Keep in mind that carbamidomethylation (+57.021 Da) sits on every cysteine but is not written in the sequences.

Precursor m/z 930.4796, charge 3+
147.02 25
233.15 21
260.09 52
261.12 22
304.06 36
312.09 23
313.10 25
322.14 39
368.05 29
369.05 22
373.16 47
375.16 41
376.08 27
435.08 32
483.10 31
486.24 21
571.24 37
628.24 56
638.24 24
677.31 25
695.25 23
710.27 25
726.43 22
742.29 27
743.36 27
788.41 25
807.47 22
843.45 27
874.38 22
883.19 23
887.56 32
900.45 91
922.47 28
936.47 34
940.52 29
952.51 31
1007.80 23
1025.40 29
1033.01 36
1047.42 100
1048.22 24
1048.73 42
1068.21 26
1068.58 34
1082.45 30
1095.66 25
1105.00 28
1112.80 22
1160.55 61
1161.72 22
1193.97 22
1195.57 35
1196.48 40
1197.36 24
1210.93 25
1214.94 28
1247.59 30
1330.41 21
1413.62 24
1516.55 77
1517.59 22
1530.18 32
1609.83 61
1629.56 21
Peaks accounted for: 147.02 = y1, 260.09 = y2, 375.16 = y3, 571.24 = y5, 628.24 = y6, 742.29 = y7, 843.45 = y8, 900.45 = y9, 1047.42 = y10, 1160.55 = y11, 1048.73 = y20++, 322.14 = b3, 435.08 = b4, 1330.41 = b12, 1516.55 = b14, 1629.56 = b15, 304.06 = b3-H2O, 936.47 = b17-H2O++, 1048.22 = y10 isotope, 1161.72 = y11 isotope, 1517.59 = b14 isotope
Top candidate: SSFICVLLSHGEEGIIFGTNGPVDLK
Reliability: near certain
Could also be: n/a
Modifications: only the fixed ones
Monoisotopic mass: 2788.4106 Da
Explained intensity: 42%
Order not fixed by the main ion series: S1-F3, C5-V6, L7-E12, E13-G14, P22-V23

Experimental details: Digestion was done with trypsin. Fragment ions were generated by HCD. Fragment masses are of low resolution, good to about 0.5 m/z.